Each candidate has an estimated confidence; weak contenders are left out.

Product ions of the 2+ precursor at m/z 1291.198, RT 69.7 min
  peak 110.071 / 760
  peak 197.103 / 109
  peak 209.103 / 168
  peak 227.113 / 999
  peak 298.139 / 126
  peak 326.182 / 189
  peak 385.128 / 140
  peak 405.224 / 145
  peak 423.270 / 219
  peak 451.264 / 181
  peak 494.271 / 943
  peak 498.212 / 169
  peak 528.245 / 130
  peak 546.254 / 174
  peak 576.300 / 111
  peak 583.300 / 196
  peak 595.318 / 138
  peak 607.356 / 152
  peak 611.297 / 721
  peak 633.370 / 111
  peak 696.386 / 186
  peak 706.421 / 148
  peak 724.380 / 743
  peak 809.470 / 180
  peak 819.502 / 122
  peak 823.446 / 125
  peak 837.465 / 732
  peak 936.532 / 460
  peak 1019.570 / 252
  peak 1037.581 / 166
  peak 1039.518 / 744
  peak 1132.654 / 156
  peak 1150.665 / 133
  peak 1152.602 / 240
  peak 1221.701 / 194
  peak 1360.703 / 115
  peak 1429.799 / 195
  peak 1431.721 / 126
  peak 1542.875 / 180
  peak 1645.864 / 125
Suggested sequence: LLSHC[Carbamidomethyl]LLVTLAAHLPAEFTPAVHA 99%
Modifications: carbamidomethylation on C5
Explained intensity: 90%
Organism: Homo sapiens
Assignments:
  peak 110.071 / 760 "imm(H)"
  peak 197.103 / 109 "?"
  peak 209.103 / 168 "y2-H2O"
  peak 227.113 / 999 "y2"
  peak 298.139 / 126 "internal PAE"
  peak 326.182 / 189 "y3"
  peak 385.128 / 140 "internal SHC[Carbamidomethyl]"
  peak 405.224 / 145 "internal PAVH"
  peak 423.270 / 219 "a4"
  peak 451.264 / 181 "b4"
  peak 494.271 / 943 "y5"
  peak 498.212 / 169 "internal LSHC[Carbamidomethyl]"
  peak 528.245 / 130 "?"
  peak 546.254 / 174 "internal PAEFT"
  peak 576.300 / 111 "?"
  peak 583.300 / 196 "a5"
  peak 595.318 / 138 "y6"
  peak 607.356 / 152 "?"
  peak 611.297 / 721 "b5"
  peak 633.370 / 111 "?"
  peak 696.386 / 186 "a6"
  peak 706.421 / 148 "?"
  peak 724.380 / 743 "b6"
  peak 809.470 / 180 "a7"
  peak 819.502 / 122 "?"
  peak 823.446 / 125 "?"
  peak 837.465 / 732 "b7"
  peak 936.532 / 460 "b8"
  peak 1019.570 / 252 "b9-H2O"
  peak 1037.581 / 166 "b9"
  peak 1039.518 / 744 "y10"
  peak 1132.654 / 156 "b10-H2O"
  peak 1150.665 / 133 "b10"
  peak 1152.602 / 240 "y11"
  peak 1221.701 / 194 "b11"
  peak 1360.703 / 115 "y13"
  peak 1429.799 / 195 "b13"
  peak 1431.721 / 126 "?"
  peak 1542.875 / 180 "b14"
  peak 1645.864 / 125 "y16"

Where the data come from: The sample was sourced from Homo sapiens. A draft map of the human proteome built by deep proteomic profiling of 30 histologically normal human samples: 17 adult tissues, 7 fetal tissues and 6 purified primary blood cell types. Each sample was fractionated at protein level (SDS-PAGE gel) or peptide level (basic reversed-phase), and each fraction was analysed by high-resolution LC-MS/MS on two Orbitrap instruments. Recorded for this sample: clinical group: histologically normal; time: adult; material: liver; extract: basic reversed-phase peptide fractionation; method: basic reversed-phase fractionation, LTQ Orbitrap Velos; fraction: 16. The method of fragmentation was HCD.